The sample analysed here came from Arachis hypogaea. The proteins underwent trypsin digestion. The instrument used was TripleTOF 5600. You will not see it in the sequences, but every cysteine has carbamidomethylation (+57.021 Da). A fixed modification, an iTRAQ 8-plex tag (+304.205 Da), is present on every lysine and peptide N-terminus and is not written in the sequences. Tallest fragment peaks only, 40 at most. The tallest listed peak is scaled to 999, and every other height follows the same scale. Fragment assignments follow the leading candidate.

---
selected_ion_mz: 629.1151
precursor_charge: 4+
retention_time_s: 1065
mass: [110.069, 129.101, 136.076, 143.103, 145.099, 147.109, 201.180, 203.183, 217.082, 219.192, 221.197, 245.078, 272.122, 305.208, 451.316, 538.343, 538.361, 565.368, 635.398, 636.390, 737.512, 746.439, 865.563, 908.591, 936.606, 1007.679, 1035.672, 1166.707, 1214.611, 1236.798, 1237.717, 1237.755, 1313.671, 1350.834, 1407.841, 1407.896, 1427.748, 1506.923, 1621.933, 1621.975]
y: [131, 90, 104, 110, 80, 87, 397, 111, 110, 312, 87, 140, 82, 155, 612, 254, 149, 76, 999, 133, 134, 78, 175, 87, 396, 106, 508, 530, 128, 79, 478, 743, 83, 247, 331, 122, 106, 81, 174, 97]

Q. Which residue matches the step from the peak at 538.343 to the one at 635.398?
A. They sit 97.055 apart, and that matches proline (P) (residue mass 97.053).

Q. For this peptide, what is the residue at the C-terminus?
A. Lysine, i.e. K.

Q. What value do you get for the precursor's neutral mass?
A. Using (m/z − 1.00728) × 4, the mass is 2512.431 Da.

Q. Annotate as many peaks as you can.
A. y1 +K (451.316) | y2 +S (538.343) | y3 +P (635.398) | b1 +K (737.512) | b2 +Q (865.563) | b3 +A (936.606) | b4 +V (1035.672) | b5 +M (1166.707) | b6 +A (1237.755) | b7 +I (1350.834) | b8 +G (1407.841) | b9 +V (1506.923) | b10 +D (1621.975) | y4-NH3 (746.439) | a4 (1007.679) | DE-CO internal (217.082) | DE internal (245.078) | GVD internal (272.122)

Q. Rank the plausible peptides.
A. KQAVMAIGVDEQPSK (confidence 99%)

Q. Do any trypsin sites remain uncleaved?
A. Yes, 1: after K1.

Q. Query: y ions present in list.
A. y1, y2 and y3.

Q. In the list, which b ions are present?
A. b1, b2, b3, b4, b5, b6, b7, b8, b9 and b10.

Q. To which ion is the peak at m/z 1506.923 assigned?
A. m/z 1506.923 is labelled b9, which refers to the first 9 residues (KQAVMAIGV), charge 1+.